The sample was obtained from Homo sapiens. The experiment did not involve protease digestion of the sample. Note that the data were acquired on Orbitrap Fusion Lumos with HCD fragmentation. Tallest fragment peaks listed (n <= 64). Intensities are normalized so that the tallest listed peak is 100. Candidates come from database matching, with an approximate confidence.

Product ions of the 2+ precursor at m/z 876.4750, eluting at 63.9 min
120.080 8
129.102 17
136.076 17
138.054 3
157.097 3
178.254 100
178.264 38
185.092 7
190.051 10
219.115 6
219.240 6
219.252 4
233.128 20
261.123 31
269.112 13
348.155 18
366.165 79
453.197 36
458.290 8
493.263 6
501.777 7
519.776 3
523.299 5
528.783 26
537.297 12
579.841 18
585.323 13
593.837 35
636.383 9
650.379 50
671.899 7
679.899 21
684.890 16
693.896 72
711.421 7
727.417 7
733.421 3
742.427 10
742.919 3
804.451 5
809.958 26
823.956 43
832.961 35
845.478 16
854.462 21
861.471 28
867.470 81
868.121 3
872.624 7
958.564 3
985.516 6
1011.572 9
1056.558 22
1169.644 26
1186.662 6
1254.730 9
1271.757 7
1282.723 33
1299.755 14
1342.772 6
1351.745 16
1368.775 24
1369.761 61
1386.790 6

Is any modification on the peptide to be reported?
No modifications to list.

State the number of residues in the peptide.
16 residues.

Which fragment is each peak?
269.112 → y(2)
366.165 → y(3)
453.197 → y(4)
804.451 → y(14)^2
832.961 → y(15)^2
501.777 → b(9)^2
537.297 → b(10)^2
1186.662 → b(11)
593.837 → b(11)^2
1299.755 → b(12)
650.379 → b(12)^2
1386.790 → b(13)
693.896 → b(13)^2
742.427 → b(14)^2
823.956 → b(15)^2
348.155 → y(3)-H2O
985.516 → b(9)-NH3
493.263 → b(9)-NH3^2
1056.558 → b(10)-NH3
528.783 → b(10)-NH3^2
1169.644 → b(11)-NH3
585.323 → b(11)-NH3^2
1282.723 → b(12)-NH3
1368.775 → b(13)-H2O
1369.761 → b(13)-NH3
684.890 → b(13)-H2O^2
733.421 → b(14)-H2O^2
1271.757 → a(12)
867.470 → prec-H2O^2
157.097 → SP-CO internal
185.092 → SP internal
233.128 → PY-CO internal
261.123 → PY internal
136.076 → Y immonium

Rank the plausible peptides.
SGPRRYTIAALLSPYS (confidence 99%)

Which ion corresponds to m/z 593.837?
m/z 593.837 represents b(11)^2, namely the first 11 residues (SGPRRYTIAAL), charge 2+.

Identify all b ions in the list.
b9, b10, b11, b12, b13, b14 and b15.

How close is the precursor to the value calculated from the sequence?
-0.7 ppm, based on a calculated m/z of 876.4756.

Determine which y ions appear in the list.
y2, y3, y4, y14 and y15.